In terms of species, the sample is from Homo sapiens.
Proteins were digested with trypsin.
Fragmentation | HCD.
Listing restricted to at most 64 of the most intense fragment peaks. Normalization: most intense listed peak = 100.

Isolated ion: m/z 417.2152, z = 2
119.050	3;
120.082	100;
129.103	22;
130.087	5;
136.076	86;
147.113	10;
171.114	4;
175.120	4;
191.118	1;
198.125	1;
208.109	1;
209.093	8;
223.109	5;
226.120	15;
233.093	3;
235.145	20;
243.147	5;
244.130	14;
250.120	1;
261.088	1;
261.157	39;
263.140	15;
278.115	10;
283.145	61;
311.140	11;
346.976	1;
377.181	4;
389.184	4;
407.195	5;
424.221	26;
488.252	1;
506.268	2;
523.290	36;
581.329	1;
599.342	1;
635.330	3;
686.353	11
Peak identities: 147.113 -> y1, 261.157 -> y2, 424.221 -> y3, 523.290 -> y4, 686.353 -> y5, 311.140 -> b2, 129.103 -> y1-H2O, 130.087 -> y1-NH3, 243.147 -> y2-H2O, 244.130 -> y2-NH3, 407.195 -> y3-NH3, 506.268 -> y4-NH3, 283.145 -> a2, 235.145 -> internal YV-CO, 250.120 -> internal YN-CO, 263.140 -> internal YV, 278.115 -> internal YN, 377.181 -> internal VYN, 120.082 -> immonium F, 136.076 -> immonium Y
Sequence: FYVYNK
Confidence in the match: secure, 99%
Modified residues: none
Elemental formula: C42H56N8O10
Calculated mass: 832.4119 Da
Precursor mass error: +4.7 ppm
Share of listed intensity explained: 89%
Backbone bonds with an ion: 5 of 5
From protein: Serine beta-lactamase-like protein LACTB, mitochondrial (LACTB, P83111)
Residues: 374-379
Neutral mass: 832.416 Da
Stretches of unproven order: none